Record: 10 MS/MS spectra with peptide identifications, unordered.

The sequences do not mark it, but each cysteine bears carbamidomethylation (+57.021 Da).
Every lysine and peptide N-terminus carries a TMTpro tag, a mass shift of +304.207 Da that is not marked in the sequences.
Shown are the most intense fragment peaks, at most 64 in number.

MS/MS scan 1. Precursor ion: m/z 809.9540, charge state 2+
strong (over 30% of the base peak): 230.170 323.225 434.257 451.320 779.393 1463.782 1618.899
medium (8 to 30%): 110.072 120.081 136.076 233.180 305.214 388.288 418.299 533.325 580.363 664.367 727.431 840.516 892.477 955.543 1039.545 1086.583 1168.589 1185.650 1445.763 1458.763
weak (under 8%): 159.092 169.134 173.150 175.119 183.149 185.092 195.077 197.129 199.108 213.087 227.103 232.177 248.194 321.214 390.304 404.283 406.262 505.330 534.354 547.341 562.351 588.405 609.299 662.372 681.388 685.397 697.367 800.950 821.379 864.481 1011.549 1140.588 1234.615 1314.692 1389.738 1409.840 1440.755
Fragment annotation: y1 (451.320) | y2 (580.363) | y3 (727.431) | y4 (840.516) | y5 (955.543) | y6 (1086.583) | y7 (1185.650) | b1 (434.257) | b2 (533.325) | b3 (664.367) | b4 (779.393) | b5 (892.477) | b6 (1039.545) | b7 (1168.589) | y2-H2O (562.351) | a1 (406.262) | a2 (505.330) | a5 (864.481) | a6 (1011.549) | a7 (1140.588) | parent-H2O++ (800.950) | parent (1618.899) | imm(F) (120.081) | cleaved tag (305.214)
Match: EVMDLFEK [very strong]

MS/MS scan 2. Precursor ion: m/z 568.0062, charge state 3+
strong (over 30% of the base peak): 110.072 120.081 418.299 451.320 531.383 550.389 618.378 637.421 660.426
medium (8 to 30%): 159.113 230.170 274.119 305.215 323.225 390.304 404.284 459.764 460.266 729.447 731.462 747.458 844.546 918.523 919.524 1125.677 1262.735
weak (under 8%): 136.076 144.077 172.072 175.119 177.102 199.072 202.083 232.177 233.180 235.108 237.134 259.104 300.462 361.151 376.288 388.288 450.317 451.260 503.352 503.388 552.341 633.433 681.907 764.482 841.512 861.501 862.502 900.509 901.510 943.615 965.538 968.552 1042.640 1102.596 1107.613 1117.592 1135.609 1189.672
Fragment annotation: y1 (451.320) | y2 (550.389) | y3 (637.421) | y5 (841.512) | b1 (418.299) | b2 (531.383) | b3 (660.426) | b4 (747.458) | b5 (861.501) | b6 (918.523) | b4-H2O (729.447) | b6-H2O (900.509) | a1 (390.304) | a2 (503.388) | internal NG-CO (144.077) | internal NG (172.072) | internal SN (202.083) | internal FS (235.108) | internal SNG (259.104) | imm(F) (120.081) | cleaved tag (305.215)
Match: LLESNGFSVK [very strong]

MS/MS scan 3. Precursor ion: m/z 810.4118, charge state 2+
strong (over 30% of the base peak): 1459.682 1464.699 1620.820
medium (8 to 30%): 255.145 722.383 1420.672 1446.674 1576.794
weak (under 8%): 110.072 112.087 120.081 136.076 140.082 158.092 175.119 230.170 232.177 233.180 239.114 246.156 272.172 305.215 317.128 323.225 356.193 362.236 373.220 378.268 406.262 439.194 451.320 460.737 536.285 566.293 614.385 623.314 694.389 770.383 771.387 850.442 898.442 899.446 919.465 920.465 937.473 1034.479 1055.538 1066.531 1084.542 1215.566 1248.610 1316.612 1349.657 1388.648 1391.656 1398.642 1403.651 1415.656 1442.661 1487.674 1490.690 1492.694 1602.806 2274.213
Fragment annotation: y1 (175.119) | y2 (272.172) | y3 (373.220) | y4 (536.285) | y6 (770.383) | y7 (898.442) | b1 (406.262) | b2 (566.293) | b3 (623.314) | b4 (722.383) | b5 (850.442) | b6 (937.473) | b7 (1084.542) | y1-NH3 (158.092) | y2-NH3 (255.145) | y3-NH3 (356.193) | b6-H2O (919.465) | b7-H2O (1066.531) | a1 (378.268) | a4 (694.389) | imm(R-NH3) (112.087) | imm(F) (120.081) | imm(Y) (136.076) | cleaved tag (305.215) | b6-H2O M+1 (920.465)
Match: TCGVQSFYTPR [very strong]

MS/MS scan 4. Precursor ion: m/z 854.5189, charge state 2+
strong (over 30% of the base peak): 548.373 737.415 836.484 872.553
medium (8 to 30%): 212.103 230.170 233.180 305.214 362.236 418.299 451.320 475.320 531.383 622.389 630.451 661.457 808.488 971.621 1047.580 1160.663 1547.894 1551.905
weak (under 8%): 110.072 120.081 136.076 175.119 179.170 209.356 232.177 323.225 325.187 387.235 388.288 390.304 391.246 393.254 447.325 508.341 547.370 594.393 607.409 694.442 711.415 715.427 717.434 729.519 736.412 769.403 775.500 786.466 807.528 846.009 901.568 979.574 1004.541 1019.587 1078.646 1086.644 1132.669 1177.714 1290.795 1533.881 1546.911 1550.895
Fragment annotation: y1 (451.320) | y2 (548.373) | y3 (661.457) | y4 (775.500) | y5 (872.553) | y6 (971.621) | y7 (1086.644) | b1 (362.236) | b2 (475.320) | b3 (622.389) | b4 (737.415) | b5 (836.484) | b7 (1047.580) | b8 (1160.663) | a2 (447.325) | a3 (594.393) | a5 (808.488) | a7 (1019.587) | a8 (1132.669) | parent-NH3++ (846.009) | internal PN (212.103) | internal PNL (325.187) | imm(F) (120.081) | cleaved tag (305.214)
Match: GLFDVPNLPK [very strong]

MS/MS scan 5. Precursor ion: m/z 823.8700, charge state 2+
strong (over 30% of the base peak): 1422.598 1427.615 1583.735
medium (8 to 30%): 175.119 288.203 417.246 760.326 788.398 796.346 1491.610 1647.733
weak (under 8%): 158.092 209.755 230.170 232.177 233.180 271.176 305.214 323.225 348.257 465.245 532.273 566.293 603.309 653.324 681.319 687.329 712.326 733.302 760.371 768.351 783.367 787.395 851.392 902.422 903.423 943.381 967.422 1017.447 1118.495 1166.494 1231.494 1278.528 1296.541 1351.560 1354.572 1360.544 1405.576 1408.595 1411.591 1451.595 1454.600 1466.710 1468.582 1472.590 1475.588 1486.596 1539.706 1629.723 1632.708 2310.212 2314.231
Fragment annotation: y1 (175.119) | y2 (288.203) | y3 (417.246) | y4 (532.273) | y5 (603.309) | y7 (851.392) | b1 (465.245) | b2 (566.293) | b3 (681.319) | b4 (796.346) | b5 (943.381) | y1-NH3 (158.092) | y2-NH3 (271.176) | y6-NH3 (687.329) | y7-CH4SO (787.395) | y8-CH4SO (902.422) | y9-CH4SO (1017.447) | y10-CH4SO (1118.495) | b8-CH4SO (1166.494) | b10-H2O (1454.600) | a3 (653.324) | a4 (768.351) | cleaved tag (305.214)
Match: CTDDM(+15.99)TADELR [very strong]

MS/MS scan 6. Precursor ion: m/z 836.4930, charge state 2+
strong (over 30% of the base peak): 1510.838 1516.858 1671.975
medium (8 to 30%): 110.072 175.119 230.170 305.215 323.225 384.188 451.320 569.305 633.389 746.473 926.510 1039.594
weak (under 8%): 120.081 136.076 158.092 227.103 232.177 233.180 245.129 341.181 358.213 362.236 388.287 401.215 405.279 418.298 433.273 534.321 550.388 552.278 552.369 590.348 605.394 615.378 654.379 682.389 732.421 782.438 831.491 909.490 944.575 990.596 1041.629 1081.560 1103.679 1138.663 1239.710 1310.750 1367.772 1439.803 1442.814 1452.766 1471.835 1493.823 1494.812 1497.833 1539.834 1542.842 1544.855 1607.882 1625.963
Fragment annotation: y1 (175.119) | y3 (401.215) | y5 (569.305) | y6 (682.389) | y8 (926.510) | y9 (1039.594) | y10 (1138.663) | y11 (1239.710) | y12 (1310.750) | b1 (362.236) | b2 (433.273) | b3 (534.321) | b4 (633.389) | b5 (746.473) | b7 (990.596) | b8 (1103.679) | y1-NH3 (158.092) | y3-NH3 (384.188) | y5-NH3 (552.278) | y8-NH3 (909.490) | b4-H2O (615.378) | a2 (405.279) | a4 (605.394) | parent (1671.975) | internal LPF (358.213) | imm(F) (120.081) | cleaved tag (305.215)
Match: GATVLPFIPAPER [very strong]

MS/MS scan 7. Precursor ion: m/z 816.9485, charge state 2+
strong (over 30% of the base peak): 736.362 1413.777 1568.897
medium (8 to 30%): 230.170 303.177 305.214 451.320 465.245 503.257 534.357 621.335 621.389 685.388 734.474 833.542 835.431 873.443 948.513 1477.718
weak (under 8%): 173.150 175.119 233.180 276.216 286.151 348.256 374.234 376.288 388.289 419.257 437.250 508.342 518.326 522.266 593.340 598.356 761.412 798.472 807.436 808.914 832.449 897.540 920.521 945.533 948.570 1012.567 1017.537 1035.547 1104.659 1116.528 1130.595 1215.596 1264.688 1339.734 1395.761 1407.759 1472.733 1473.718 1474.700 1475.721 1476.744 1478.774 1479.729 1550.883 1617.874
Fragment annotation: y1 (451.320) | y2 (598.356) | y3 (685.388) | y4 (798.472) | y5 (897.540) | y6 (1012.567) | b1 (465.245) | b2 (522.266) | b3 (621.335) | b4 (736.362) | b5 (835.431) | b6 (948.513) | b7 (1035.547) | y2-CH4SO (534.357) | y3-CH4SO (621.389) | y4-CH4SO (734.474) | y5-CH4SO (833.542) | y6-CH4SO (948.570) | y8-CH4SO (1104.659) | b7-H2O (1017.537) | a1 (437.250) | a3 (593.340) | a5 (807.436) | a6 (920.521) | cleaved tag (305.214)
Match: CGVDVISM(+15.99)K [very strong]

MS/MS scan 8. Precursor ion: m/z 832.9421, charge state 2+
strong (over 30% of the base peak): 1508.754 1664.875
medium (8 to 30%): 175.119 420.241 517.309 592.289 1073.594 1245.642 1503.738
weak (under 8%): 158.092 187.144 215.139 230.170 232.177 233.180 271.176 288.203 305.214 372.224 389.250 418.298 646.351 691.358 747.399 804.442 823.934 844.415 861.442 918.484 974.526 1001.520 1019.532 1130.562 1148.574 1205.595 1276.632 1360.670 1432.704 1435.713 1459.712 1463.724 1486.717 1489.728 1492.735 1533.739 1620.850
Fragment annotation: y1 (175.119) | y2 (288.203) | y3 (389.250) | y5 (517.309) | y6 (646.351) | y7 (747.399) | y8 (861.442) | y9 (974.526) | y10 (1073.594) | y12 (1245.642) | b1 (420.241) | b3 (592.289) | b4 (691.358) | b5 (804.442) | b6 (918.484) | b7 (1019.532) | b8 (1148.574) | b9 (1205.595) | b10 (1276.632) | y1-NH3 (158.092) | y2-NH3 (271.176) | y3-NH3 (372.224) | y8-NH3 (844.415) | b7-H2O (1001.520) | b8-H2O (1130.562) | parent-H2O++ (823.934) | parent (1664.875) | cleaved tag (305.214)
Match: DGDVLNTEGATLR [very strong]

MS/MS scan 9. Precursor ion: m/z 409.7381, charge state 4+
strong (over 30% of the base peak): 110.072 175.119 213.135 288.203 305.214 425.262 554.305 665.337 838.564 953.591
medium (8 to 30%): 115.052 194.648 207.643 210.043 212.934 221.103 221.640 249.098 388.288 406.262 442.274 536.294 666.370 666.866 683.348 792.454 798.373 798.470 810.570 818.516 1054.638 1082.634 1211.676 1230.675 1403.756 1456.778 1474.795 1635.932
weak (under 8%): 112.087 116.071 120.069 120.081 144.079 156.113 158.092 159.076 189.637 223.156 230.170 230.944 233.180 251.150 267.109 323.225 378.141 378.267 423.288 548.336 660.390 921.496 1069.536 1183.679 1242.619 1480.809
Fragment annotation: y1 (175.119) | y2 (288.203) | y3 (425.262) | y3++ (213.135) | y4 (554.305) | y5 (683.348) | y6 (798.373) | y7 (1230.675) | b1 (406.262) | b2 (838.564) | b3 (953.591) | b4 (1082.634) | b5 (1211.676) | y1-NH3 (158.092) | y4-H2O (536.294) | y5-H2O (665.337) | a1 (378.267) | a2 (810.570) | a4 (1054.638) | a5 (1183.679) | parent (1635.932) | internal HI-CO (223.156) | internal EH-H2O (249.098) | internal HI (251.150) | internal EH (267.109) | internal KD (548.336) | imm(H) (110.072) | imm(R-NH3) (112.087) | cleaved tag (305.214)
Match: TKDEEHIR [very strong]

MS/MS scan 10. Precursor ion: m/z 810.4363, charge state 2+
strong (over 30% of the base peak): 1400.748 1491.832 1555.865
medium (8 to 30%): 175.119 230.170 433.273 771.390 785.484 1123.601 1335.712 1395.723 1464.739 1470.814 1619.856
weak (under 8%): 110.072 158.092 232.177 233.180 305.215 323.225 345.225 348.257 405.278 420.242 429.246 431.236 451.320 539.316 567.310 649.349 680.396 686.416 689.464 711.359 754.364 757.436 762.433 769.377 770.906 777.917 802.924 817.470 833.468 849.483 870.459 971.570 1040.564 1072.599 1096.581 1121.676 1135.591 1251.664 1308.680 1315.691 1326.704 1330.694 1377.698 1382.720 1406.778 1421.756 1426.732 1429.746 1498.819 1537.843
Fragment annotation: y1 (175.119) | y5 (431.236) | y8 (771.390) | y9 (870.459) | y11 (1040.564) | b1 (433.273) | b5 (849.483) | y1-NH3 (158.092) | y8-NH3 (754.364) | y12-CH4SO (1123.601) | b4-CH4SO (686.416) | b5-CH4SO (785.484) | a1 (405.278) | parent (1619.856) | cleaved tag (305.215)
Match: QM(+15.99)GLVPGWGGAAR [strong]

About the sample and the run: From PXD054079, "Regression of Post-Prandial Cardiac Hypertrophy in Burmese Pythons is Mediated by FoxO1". The sample is from Python bivittatus. Protein cleavage by trypsin. For these measurements the instrument was Q Exactive HF-X. Charge deconvolution was applied to those fragments whose charge was readable.